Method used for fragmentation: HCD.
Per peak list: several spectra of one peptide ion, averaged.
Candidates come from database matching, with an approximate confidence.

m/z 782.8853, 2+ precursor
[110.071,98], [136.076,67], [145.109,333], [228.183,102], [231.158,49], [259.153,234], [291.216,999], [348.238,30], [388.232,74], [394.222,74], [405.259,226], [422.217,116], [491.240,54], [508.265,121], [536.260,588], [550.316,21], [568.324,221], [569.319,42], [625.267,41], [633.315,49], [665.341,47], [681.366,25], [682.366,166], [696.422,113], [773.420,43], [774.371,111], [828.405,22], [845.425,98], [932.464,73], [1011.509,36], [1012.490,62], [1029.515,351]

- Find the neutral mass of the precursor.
  The calculation (m/z − 1.00728) × 2 returns 1563.756 Da.

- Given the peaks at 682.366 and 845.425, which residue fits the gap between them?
  The distance between the peaks is 163.059, which fits the residue mass of tyrosine (Y), 163.063.

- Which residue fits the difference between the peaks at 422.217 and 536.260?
  Difference 114.043, in line with asparagine (N) (residue mass 114.043).

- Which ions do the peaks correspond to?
  291.216: y1 +K[iTRAQ4plex]; 405.259: y2 +N; 568.324: y3 +Y; 682.366: y4 +N; 845.425: y5 +Y; 932.464: y6 +S; 1029.515: y7 +P; 259.153: b1 +[iTRAQ4plex]-N; 422.217: b2 +Y; 536.260: b3 +N; 633.315: b4 +P; 388.232: y2-NH3; 550.316: y3-H2O; 665.341: y4-NH3; 828.405: y5-NH3; 1011.509: y7-H2O; 1012.490: y7-NH3; 231.158: a1; 394.222: a2; 508.265: a3; 774.371: precursor-NH3++; 625.267: internal-PSYNY; 136.076: imm Y; 145.109: tag ion; 569.319: y3 iso1

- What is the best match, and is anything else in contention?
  {"[iTRAQ4plex]-NYNPSYNYNK[iTRAQ4plex]": "99%"}

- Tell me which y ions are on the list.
  y1, y2, y3, y4, y5, y6 and y7.

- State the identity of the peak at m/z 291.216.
  The annotation at m/z 291.216 is y1, which stands for the last residue (K), charge 1+.

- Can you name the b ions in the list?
  b1, b2, b3 and b4.